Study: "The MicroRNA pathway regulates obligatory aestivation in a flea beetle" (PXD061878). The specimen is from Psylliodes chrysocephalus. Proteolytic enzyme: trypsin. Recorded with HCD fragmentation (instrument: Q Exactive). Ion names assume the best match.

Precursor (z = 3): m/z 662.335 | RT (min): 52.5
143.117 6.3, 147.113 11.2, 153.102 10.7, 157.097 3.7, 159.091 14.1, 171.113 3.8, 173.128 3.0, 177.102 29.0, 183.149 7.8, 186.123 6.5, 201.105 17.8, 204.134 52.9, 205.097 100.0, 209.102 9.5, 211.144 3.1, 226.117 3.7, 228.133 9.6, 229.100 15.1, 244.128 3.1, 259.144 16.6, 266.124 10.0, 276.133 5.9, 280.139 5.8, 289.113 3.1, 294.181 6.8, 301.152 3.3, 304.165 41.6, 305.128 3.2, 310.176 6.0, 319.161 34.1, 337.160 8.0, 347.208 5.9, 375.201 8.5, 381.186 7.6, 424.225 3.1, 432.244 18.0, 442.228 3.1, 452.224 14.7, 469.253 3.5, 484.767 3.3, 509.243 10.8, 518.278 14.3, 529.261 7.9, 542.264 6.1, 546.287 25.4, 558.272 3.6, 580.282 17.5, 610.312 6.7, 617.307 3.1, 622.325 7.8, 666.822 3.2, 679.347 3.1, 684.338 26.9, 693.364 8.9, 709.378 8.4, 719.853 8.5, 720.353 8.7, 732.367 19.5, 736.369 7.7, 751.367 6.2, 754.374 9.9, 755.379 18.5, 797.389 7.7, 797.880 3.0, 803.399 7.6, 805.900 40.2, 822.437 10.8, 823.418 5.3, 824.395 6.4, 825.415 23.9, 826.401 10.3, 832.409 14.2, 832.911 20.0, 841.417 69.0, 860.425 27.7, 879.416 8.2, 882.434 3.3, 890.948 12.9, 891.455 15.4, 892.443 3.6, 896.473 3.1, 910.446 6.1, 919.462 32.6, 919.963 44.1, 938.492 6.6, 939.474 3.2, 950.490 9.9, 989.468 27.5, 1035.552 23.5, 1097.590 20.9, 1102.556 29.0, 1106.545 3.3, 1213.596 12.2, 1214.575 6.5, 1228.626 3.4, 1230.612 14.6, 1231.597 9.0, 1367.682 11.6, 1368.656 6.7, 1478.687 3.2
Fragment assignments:
143.117 → VA-28 internal
147.113 → y1
157.097 → GV internal
159.091 → imm W
171.113 → VA internal
177.102 → a2
186.123 → y2-18
204.134 → y2
205.097 → b2
209.102 → AH internal
226.117 → ATA-18 internal
228.133 → NL internal
244.128 → ATA internal
266.124 → HQ internal
280.139 → AAH internal
301.152 → y3-18
304.165 → b3
319.161 → y3
337.160 → AHQ internal
347.208 → a4
375.201 → b4
381.186 → TAAH internal
432.244 → y4
442.228 → b9(2+)
529.261 → y5-17
546.287 → y5
684.338 → y12(2+)
719.853 → y13(2+)
720.353 → b14(2+)
732.367 → y6
755.379 → b8
797.389 → y15-17(2+)
803.399 → y7
805.900 → y15(2+)
832.409 → y16-18(2+)
832.911 → y16-17(2+)
841.417 → y16(2+)
860.425 → y8
882.434 → b17-18(2+)
890.948 → y17(2+)
891.455 → y17(2+) 13C
919.462 → y18(2+)
919.963 → y18(2+) 13C
989.468 → y9
1102.556 → y10
1230.612 → y11
Leading candidate: FGVATAAHQIEGAWNLDGK
Estimated probability: 0.99
Chemical formula: C89H133N25O27 | Cleavages seen: 17 of 18 | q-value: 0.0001 | Source protein: beta-glucosidase (PSYICH_LOCUS11115, A0A9P0CY18) | Residues: 40-58 | Taxon: Psylliodes chrysocephalus | Order not shown by the fragments: T5-A6